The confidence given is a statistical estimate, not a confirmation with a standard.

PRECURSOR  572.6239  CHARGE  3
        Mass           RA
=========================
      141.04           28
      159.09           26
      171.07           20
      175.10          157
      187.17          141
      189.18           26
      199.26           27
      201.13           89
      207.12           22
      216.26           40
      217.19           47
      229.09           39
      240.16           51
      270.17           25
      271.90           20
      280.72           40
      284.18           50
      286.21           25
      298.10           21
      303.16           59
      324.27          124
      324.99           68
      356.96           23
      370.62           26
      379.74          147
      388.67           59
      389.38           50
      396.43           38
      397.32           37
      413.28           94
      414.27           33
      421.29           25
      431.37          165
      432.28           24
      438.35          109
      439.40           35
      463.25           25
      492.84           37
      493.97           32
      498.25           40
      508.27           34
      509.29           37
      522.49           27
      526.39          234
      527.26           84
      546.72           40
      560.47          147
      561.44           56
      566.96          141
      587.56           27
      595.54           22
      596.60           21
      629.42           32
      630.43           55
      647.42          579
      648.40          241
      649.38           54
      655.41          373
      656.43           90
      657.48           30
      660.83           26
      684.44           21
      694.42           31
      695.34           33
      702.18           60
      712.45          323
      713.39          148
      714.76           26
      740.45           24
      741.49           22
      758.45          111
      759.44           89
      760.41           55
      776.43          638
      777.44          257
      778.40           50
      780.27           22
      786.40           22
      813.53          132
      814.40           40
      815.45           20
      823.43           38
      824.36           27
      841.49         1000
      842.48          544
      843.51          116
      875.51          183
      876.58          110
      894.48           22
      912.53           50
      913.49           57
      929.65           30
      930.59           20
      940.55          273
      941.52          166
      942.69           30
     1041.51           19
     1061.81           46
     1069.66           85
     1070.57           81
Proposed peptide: [Formyl]-VRELEGEVESEQKR
Conf.: strong
Formula: C70H118N22O28 | Calculated monoisotopic mass: 1714.8486 Da | Precursor error: +0.7 ppm | Explained intensity: 71% | Backbone bonds with an ion: 11 of 13 | Precursor neutral mass: 1714.850 Da | Stretches of unproven order: V1-R2, Q12-K13
Peaks accounted for: y1 +R (175.10), y3 +QK (431.37), y4 +E (560.47), y5 +S (647.42), y5++ (324.27), y6 +E (776.43), y7 +V (875.51), y7++ (438.35), b2 +[Formyl]-VR (284.18), b3 +E (413.28), b4 +L (526.39), b5 +E (655.41), b6 +G (712.45), b7 +E (841.49), b7++ (421.29), b8 +V (940.55), b9 +E (1069.66), y5-H2O (629.42), y5-NH3 (630.43), y6-H2O (758.45), b6-H2O (694.42), b7-H2O (823.43), parent-H2O+++ (566.96), b3 13C (414.27), y3 13C (432.28), b4 13C (527.26), y4 13C (561.44), y5 13C (648.40), b5 13C (656.43), b6 13C (713.39), y6 13C (777.44), b7 13C (842.48), y7 13C (876.58), b8 13C (941.52)

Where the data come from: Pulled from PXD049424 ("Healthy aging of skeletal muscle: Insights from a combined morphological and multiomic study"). The sample was taken from Homo sapiens. Label-free proteomic profiling of healthy human skeletal muscle biopsies from two groups, to describe molecular differences in muscle under physiological conditions. The proteomes of the two groups were compared as part of a combined morphological, transcriptomic and proteomic study. Sample conditions: material: skeletal muscle biopsy; clinical group: healthy (no neuromuscular disorder); extract: whole tissue protein lysate, tryptic digest. The peptides come from proteins digested with trypsin. The peptide ions were fragmented by HCD; the mass spectrometer was Orbitrap Fusion Lumos. MS2 resolution: low (0.5 m/z tolerance).